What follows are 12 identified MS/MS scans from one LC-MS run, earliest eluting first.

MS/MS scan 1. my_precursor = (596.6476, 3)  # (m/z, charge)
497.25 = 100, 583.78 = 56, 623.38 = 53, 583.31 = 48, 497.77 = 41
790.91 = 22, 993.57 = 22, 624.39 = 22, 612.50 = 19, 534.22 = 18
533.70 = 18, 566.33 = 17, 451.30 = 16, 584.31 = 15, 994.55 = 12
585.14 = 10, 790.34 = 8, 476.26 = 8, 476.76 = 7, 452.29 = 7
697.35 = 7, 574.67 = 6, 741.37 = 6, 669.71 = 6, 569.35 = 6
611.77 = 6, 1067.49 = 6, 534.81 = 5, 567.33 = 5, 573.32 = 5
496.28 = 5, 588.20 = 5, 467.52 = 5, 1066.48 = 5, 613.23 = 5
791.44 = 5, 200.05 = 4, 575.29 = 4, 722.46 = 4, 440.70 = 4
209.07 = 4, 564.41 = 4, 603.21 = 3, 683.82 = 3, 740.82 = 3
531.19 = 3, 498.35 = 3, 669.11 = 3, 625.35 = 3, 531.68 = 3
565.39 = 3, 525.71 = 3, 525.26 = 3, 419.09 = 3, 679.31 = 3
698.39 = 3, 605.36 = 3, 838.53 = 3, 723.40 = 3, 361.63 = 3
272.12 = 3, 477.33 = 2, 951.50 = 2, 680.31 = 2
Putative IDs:
  [TMTpro]-SSAESNADVGDK[TMTpro] | 0.90
Fragment ions: y1 at 451.30; b7^2 at 476.26; b8^2 at 534.22; y2 at 566.33; y2 13C at 567.33; b9^2 at 583.78; y3-H2O at 605.36; y3 at 623.38; y3 13C at 624.39; b4 at 679.31; y4 at 722.46; b7 at 951.50; b8 at 1066.48

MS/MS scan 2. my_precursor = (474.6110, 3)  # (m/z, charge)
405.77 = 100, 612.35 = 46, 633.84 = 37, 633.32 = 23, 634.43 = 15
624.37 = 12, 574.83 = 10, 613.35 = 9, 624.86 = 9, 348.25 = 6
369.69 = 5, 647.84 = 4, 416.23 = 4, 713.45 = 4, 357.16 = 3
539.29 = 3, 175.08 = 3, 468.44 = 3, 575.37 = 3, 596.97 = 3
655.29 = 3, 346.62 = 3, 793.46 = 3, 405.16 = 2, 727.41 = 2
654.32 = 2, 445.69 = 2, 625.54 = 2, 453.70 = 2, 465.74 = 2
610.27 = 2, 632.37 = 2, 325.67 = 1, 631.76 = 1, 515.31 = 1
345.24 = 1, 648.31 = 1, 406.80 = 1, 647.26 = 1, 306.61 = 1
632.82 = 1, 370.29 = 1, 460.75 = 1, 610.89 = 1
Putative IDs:
  [TMTpro]-YARDPVAAVR | 0.99
Fragment ions: y1 at 175.08; b3^2 at 348.25; b4^2 at 405.77; y4 at 416.23; y5 at 515.31; b8^2 at 574.83; y6 at 612.35; y6 13C at 613.35; b9^2 at 624.37; y7 at 727.41; b4-NH3 at 793.46

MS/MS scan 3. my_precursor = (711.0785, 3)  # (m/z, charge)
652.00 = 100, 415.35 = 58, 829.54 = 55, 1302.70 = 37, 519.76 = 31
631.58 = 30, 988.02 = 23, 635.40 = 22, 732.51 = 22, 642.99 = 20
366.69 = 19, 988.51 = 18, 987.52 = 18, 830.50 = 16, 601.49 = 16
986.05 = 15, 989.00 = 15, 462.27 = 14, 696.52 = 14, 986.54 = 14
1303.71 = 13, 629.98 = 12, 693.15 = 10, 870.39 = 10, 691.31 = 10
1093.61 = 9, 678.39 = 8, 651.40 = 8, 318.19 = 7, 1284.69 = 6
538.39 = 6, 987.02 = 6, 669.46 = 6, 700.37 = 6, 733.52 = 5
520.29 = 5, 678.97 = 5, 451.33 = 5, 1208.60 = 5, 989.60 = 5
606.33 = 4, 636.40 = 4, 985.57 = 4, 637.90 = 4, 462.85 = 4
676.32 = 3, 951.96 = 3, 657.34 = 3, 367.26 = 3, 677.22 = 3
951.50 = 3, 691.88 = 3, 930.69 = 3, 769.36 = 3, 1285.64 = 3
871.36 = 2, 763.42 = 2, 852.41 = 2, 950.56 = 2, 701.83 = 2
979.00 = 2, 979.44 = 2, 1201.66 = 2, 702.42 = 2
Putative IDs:
  [TMTpro]-K[TMTpro]ADDYTPPPSK[TMTpro] | 0.99
Fragment ions: y3^2 at 318.19; y4^2 at 366.69; y5^2 at 415.35; y1 at 451.33; b3^2 at 462.27; b4^2 at 519.76; y2 at 538.39; b5^2 at 601.49; y3 at 635.40; y3 13C at 636.40; b6-H2O^2 at 642.99; b6^2 at 652.00; b7-H2O^2 at 691.31; b7^2 at 700.37; y4 at 732.51; y4 13C at 733.52; y5 at 829.54; y5 13C at 830.50; y6 at 930.69; y7 at 1093.61; b5 at 1201.66; y8 at 1208.60; b6-H2O at 1284.69; b6-H2O 13C at 1285.64; b6 at 1302.70; b6 13C at 1303.71

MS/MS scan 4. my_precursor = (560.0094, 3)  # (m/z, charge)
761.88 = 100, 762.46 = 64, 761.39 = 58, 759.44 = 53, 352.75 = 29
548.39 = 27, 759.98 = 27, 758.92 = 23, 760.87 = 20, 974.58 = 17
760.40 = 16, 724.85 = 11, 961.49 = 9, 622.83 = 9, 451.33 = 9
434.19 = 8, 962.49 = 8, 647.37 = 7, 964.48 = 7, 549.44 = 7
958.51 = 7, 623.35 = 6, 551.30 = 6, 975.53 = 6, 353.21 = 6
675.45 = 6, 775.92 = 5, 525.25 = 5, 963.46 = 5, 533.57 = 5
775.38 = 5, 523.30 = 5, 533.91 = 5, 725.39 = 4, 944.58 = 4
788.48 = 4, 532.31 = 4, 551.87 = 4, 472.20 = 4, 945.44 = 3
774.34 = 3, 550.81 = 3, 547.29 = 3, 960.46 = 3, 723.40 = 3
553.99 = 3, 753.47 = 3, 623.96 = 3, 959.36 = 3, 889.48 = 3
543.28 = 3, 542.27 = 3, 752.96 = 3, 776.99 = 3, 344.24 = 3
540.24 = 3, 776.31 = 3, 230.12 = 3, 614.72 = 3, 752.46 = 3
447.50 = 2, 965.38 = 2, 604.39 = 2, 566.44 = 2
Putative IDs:
  [TMTpro]-ELGALADRPK[TMTpro] | 0.90
Fragment ions: y3^2 at 352.75; b1 at 434.19; y1 at 451.33; b2 at 547.29; y2 at 548.39; y2 13C at 549.44; b3 at 604.39; y9^2 at 622.83; b4 at 675.45; b5 at 788.48; b7 at 974.58; b7 13C at 975.53

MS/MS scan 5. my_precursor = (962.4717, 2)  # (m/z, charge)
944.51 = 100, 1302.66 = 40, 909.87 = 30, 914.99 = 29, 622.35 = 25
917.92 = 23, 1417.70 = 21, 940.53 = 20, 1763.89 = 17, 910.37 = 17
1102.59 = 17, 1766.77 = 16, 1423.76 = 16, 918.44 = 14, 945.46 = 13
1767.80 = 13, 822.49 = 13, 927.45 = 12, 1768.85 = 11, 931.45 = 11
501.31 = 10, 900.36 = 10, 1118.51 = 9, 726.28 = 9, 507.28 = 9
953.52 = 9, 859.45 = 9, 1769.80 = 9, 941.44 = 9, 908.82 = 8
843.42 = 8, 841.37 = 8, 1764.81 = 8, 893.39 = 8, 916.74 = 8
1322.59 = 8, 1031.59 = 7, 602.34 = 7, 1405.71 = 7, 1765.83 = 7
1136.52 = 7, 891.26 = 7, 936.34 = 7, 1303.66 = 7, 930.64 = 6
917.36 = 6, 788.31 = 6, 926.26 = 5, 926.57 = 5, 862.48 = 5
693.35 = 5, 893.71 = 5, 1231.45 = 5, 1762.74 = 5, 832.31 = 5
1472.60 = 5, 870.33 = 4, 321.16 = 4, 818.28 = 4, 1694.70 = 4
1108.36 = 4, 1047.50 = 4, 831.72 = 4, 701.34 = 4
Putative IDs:
  [TMTpro]-SDDAEAATAWTPATGR | 0.99
Fragment ions: y5 at 501.31; b2 at 507.28; y6 at 602.34; b3 at 622.35; b4 at 693.35; y7 at 788.31; b5 at 822.49; y8-H2O at 841.37; y8 at 859.45; b6 at 893.39; a7 at 936.34; precursor-H2O^2 at 953.52; y10 at 1031.59; b8-H2O at 1047.50; y11 at 1102.59; b9-H2O at 1118.51; b9 at 1136.52; y13 at 1302.66; y13 13C at 1303.66; b10 at 1322.59; b11-H2O at 1405.71; y14 at 1417.70; b11 at 1423.76

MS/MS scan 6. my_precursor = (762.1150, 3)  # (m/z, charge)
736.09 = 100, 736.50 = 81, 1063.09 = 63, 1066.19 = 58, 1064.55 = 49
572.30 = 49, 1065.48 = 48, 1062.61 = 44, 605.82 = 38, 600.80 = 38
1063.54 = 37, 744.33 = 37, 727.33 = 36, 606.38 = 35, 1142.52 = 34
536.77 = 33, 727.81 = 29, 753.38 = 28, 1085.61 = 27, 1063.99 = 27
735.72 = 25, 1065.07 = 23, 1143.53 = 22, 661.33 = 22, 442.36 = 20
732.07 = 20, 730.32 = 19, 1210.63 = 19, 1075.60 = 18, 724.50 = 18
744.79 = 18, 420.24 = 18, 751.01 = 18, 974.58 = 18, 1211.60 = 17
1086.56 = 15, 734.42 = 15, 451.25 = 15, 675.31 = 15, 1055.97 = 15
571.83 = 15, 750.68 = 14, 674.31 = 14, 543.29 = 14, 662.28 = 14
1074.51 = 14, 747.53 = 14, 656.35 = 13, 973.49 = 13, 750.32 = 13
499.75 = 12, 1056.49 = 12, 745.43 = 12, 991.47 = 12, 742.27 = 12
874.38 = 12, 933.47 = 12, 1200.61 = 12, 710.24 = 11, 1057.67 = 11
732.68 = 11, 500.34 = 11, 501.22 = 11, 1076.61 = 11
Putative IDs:
  [TMTpro]-DLQVNVTPDDK[TMTpro]K[TMTpro] | 0.90
Fragment ions: b1 at 420.24; y2^2 at 442.36; y1 at 451.25; y5^2 at 605.82; y6^2 at 656.35; b3 at 661.33; b5 at 874.38; b6 at 973.49; b7 at 1074.51; y5 at 1210.63; y5 13C at 1211.60

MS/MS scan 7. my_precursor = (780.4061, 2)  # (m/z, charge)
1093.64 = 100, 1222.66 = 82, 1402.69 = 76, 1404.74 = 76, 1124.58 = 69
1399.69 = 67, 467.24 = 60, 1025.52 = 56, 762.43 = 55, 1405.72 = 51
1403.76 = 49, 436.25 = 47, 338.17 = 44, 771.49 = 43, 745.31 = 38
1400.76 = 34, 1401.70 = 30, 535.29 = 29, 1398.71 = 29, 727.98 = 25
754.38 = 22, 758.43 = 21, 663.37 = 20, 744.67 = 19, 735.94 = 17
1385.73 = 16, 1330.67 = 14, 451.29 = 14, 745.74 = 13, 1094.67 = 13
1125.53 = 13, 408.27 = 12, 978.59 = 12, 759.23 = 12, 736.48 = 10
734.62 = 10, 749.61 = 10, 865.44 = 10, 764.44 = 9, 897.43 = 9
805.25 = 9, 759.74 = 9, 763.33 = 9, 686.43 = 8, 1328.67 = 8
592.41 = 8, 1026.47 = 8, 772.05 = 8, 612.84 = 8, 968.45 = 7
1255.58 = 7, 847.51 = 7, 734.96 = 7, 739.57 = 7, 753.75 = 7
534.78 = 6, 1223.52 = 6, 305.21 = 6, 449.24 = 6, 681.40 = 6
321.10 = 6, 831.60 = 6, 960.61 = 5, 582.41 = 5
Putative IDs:
  [TMTpro]-MVGATTLDEYR | 0.99
Fragment ions: y2-NH3 at 321.10; y2 at 338.17; a1 at 408.27; b1 at 436.25; y3 at 467.24; b2 at 535.29; y4 at 582.41; b3 at 592.41; b4 at 663.37; a5 at 736.48; b5 at 764.44; precursor-H2O^2 at 771.49; b6-H2O at 847.51; b6 at 865.44; y7 at 897.43; b7-H2O at 960.61; y8 at 968.45; b7 at 978.59; y9 at 1025.52; y9 13C at 1026.47; b8 at 1093.64; b8 13C at 1094.67; y10 at 1124.58; y10 13C at 1125.53; b9 at 1222.66; b9 13C at 1223.52; b10 at 1385.73

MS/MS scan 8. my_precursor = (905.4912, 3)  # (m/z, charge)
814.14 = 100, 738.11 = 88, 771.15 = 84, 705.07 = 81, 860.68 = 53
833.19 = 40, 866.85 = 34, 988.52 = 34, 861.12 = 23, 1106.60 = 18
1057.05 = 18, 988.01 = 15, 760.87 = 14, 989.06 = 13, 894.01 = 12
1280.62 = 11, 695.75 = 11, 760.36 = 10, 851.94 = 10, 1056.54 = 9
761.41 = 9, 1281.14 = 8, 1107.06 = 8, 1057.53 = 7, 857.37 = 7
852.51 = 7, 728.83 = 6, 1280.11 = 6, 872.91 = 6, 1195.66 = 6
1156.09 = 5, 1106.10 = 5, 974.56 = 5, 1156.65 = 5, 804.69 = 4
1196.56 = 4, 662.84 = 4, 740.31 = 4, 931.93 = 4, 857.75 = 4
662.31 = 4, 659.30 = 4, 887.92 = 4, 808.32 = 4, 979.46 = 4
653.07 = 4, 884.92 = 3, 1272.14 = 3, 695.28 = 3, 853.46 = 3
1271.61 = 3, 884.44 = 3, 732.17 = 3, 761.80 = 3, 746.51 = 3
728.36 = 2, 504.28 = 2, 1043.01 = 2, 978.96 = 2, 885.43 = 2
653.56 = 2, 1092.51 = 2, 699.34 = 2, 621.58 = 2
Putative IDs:
  [TMTpro]-AGLTYHGYRPVPGTSLHVVEGTV | 0.90
Fragment ions: y5 at 504.28; b17^3 at 705.07; b18^3 at 738.11; y7 at 740.31; b11^2 at 760.87; b19^3 at 771.15; b20^3 at 814.14; b21^3 at 833.19; b22^3 at 866.85; y17^2 at 884.44; b16^2 at 988.52; b17^2 at 1057.05; b18^2 at 1106.60; y12 at 1195.66; y12 13C at 1196.56

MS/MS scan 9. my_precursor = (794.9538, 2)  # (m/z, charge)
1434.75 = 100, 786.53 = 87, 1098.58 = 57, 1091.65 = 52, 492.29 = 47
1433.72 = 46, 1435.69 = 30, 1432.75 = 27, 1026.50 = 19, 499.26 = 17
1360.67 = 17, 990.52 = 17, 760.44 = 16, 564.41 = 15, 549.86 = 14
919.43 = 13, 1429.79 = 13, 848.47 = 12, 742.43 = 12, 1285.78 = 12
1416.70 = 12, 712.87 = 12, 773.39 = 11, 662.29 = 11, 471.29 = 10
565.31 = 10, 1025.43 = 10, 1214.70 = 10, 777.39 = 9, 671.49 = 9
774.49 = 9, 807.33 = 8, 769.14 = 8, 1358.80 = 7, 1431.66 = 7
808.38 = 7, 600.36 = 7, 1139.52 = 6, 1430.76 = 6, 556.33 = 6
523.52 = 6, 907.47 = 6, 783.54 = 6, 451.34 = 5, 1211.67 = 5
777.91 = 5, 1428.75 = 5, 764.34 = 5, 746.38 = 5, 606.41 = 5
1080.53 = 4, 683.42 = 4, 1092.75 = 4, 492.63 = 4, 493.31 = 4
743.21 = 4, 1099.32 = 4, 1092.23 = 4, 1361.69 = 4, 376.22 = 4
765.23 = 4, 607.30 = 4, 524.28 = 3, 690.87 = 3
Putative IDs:
  [TMTpro]-AFC[Carbamidomethyl]VGADLK[TMTpro] | 0.90
Fragment ions: b1 at 376.22; y1 at 451.34; y2 at 564.41; y3-NH3 at 662.29; b3 at 683.42; b4-H2O at 764.34; y5 at 807.33; b7 at 1025.43

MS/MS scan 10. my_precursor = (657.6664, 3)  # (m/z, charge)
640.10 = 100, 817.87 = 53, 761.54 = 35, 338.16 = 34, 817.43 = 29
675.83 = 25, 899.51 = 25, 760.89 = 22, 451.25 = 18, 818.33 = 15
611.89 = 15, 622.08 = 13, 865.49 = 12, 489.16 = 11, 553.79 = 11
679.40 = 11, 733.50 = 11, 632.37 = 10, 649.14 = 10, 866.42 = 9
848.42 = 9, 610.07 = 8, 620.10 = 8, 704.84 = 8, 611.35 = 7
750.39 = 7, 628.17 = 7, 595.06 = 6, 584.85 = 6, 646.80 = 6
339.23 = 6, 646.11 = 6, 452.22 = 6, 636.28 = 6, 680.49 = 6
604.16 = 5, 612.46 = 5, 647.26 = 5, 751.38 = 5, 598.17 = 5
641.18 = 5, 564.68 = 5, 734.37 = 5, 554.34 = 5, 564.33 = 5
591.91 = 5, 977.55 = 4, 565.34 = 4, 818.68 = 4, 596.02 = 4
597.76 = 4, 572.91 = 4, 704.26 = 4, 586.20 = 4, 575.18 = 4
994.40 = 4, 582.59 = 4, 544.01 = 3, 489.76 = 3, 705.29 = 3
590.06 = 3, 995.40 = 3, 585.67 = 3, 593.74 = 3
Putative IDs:
  [TMTpro]-LDVTDEEDADLLYR | 0.99
Fragment ions: y2 at 338.16; y3 at 451.25; y3 13C at 452.22; y4 at 564.33; y10^2 at 620.10; b3 at 632.37; b9^2 at 646.80; y5 at 679.40; y5 13C at 680.49; b4 at 733.50; b4 13C at 734.37; y6 at 750.39; b11^2 at 760.89; b12^2 at 817.87; b5 at 848.42; y7 at 865.49; b6 at 977.55; y8 at 994.40

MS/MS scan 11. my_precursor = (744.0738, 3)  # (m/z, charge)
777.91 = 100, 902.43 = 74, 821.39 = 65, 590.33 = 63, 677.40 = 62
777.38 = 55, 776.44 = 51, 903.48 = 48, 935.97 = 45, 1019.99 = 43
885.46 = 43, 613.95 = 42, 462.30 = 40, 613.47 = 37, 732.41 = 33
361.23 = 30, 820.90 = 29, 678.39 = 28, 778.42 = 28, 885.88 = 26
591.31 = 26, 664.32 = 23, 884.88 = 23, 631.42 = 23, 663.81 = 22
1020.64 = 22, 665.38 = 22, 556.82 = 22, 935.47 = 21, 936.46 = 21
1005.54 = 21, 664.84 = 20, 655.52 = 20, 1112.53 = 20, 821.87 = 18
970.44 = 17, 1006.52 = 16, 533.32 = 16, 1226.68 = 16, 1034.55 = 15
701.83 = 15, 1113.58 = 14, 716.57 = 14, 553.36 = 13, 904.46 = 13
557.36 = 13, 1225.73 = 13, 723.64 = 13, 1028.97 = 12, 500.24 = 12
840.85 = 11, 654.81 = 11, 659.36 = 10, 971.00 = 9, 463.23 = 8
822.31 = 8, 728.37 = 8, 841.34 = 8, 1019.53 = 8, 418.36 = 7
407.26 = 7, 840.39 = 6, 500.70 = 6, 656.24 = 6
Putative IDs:
  [TMTpro]-SFEAYPIITQVSGATSVR | 0.99
Fragment ions: y3 at 361.23; y4 at 462.30; y4 13C at 463.23; y5 at 533.32; y6 at 590.33; y6 13C at 591.31; b8^2 at 613.47; y7-H2O at 659.36; b9^2 at 663.81; y7 at 677.40; y7 13C at 678.39; b10^2 at 728.37; y8 at 776.44; b11^2 at 777.91; b12^2 at 821.39; b13-H2O^2 at 840.39; b14^2 at 885.46; b5 at 902.43; b5 13C at 903.48; b15^2 at 935.97; y10 at 1005.54; y10 13C at 1006.52; b17-H2O^2 at 1019.53; b7 at 1112.53; b7 13C at 1113.58; b8 at 1225.73

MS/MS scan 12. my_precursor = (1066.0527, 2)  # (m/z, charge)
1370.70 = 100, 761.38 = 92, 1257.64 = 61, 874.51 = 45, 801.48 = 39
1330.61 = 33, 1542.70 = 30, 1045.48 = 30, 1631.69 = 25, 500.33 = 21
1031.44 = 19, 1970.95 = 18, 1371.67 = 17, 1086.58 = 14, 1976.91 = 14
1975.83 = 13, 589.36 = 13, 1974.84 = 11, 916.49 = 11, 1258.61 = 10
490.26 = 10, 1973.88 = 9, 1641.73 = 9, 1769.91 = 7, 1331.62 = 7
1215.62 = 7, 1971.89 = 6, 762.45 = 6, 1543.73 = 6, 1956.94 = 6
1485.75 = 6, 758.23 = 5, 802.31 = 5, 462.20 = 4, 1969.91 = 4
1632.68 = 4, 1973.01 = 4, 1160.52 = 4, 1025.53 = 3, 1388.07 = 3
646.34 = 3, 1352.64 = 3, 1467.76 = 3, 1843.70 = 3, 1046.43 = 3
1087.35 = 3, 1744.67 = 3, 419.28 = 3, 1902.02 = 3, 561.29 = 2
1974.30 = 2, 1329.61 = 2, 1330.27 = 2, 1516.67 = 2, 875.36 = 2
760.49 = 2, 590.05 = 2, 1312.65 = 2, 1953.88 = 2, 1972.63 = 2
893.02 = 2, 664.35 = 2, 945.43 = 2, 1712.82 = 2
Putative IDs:
  [TMTpro]-GGAVGDIPDEDWDLVLR | 0.99
Fragment ions: b2 at 419.28; a3 at 462.20; b3 at 490.26; y4 at 500.33; a4 at 561.29; b4 at 589.36; b5 at 646.34; b6 at 761.38; b6 13C at 762.45; y6 at 801.48; y6 13C at 802.31; b7 at 874.51; b7 13C at 875.36; y7 at 916.49; y8 at 1045.48; y8 13C at 1046.43; b9 at 1086.58; y9 at 1160.52; b10 at 1215.62; y10 at 1257.64; y10 13C at 1258.61; b11-H2O at 1312.65; b11 at 1330.61; b11 13C at 1331.62; y11-H2O at 1352.64; y11 at 1370.70; y11 13C at 1371.67; y12-H2O at 1467.76; y12 at 1485.75; b12 at 1516.67; y13 at 1542.70; y13 13C at 1543.73; b13 at 1631.69; b13 13C at 1632.68; y14 at 1641.73; y15 at 1712.82; y16 at 1769.91; b16 at 1956.94

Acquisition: Sample species: Streptomyces formicae. Sample conditions: material: whole-cell biomass; medium: SFM agar; time: 5 days growth. Protein cleavage by trypsin. Precursors were fragmented using CID; instrument: Orbitrap Eclipse. Expect fragment mass errors of up to 0.5 m/z.